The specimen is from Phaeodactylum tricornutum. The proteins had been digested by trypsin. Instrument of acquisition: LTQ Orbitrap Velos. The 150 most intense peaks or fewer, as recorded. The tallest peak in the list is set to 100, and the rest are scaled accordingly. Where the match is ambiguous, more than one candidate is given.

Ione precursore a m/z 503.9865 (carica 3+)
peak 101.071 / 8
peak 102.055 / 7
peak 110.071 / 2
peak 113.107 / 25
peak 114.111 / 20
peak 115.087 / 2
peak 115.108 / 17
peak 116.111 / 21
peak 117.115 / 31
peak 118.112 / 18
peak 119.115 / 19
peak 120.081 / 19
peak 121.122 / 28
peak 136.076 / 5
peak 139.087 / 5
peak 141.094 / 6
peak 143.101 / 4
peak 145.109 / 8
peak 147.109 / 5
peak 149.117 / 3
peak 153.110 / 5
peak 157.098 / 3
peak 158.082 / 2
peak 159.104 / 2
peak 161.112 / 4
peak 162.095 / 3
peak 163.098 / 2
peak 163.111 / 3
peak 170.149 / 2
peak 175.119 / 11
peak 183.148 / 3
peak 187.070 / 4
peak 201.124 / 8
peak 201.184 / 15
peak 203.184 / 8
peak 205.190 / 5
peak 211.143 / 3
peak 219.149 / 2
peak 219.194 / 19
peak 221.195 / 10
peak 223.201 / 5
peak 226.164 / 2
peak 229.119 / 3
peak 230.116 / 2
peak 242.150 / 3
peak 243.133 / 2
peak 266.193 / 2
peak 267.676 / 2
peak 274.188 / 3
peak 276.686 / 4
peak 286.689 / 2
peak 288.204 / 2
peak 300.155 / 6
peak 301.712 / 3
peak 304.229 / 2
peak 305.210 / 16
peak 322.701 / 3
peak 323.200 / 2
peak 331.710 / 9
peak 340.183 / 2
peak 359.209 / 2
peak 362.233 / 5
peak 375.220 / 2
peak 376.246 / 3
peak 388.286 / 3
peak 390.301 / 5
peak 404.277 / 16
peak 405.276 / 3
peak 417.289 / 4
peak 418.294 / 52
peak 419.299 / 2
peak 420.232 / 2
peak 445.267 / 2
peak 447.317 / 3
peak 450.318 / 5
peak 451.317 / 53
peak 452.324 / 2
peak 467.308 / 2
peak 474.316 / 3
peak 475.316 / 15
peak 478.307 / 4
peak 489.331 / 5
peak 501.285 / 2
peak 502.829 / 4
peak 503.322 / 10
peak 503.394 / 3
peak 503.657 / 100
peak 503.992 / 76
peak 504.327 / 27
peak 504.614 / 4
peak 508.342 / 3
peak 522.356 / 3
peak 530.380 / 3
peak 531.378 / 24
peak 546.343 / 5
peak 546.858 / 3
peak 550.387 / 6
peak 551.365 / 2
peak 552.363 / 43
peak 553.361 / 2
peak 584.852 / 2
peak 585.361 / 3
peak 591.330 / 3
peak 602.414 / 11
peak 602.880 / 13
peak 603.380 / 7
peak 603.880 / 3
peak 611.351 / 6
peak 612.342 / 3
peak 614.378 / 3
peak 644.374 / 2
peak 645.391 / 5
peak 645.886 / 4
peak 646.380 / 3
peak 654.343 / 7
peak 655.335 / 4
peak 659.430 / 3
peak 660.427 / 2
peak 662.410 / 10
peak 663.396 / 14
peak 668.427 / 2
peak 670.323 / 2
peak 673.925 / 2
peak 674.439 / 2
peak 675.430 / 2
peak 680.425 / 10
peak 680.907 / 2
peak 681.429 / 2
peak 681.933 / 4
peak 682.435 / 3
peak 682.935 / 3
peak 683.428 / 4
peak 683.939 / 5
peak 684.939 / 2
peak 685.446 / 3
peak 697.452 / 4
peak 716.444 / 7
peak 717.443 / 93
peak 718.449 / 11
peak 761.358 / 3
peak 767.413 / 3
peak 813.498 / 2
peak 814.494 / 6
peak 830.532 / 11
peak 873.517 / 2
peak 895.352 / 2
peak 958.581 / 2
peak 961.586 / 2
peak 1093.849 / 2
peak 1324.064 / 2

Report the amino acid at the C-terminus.
Lysine [K].

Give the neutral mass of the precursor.
Take the m/z, subtract 1.00728, multiply what remains by 3, and you get 1508.938 Da.

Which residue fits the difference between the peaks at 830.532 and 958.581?
For a gap of 128.049, the match is glutamine (Q), with residue mass 128.059.

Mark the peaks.
101.07: Q immonium; 113.11: reporter; 114.11: reporter; 115.11: reporter; 116.11: reporter; 117.12: reporter; 118.11: reporter; 119.12: reporter; 121.12: reporter; 187.07: AD internal; 201.12: DI-CO internal; 226.16: y1++; 229.12: DI internal; 242.15: IQ internal; 267.68: y2-H2O++; 276.69: y2++; 300.16: LAD internal; 305.21: intact tag; 331.71: y3-H2O++; 390.30: a1; 418.29: b1; 419.30: b1 isotope; 451.32: y1; 452.32: y1 isotope; 531.38: b2; 552.36: y2; 553.36: y2 isotope; 602.41: b3; 662.41: y3-H2O; 663.40: y3-NH3; 680.43: y3; 681.43: y3 isotope; 717.44: b4; 718.45: b4 isotope; 830.53: b5; 958.58: b6

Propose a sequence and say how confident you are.
[+304.2054]-LLADIQTK[+304.2054] (confidence 99%)

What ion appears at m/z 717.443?
Ion b4 is the peak at m/z 717.443: the first 4 residues (LLAD), charge 1+.

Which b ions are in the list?
b1, b2, b3, b4, b5 and b6.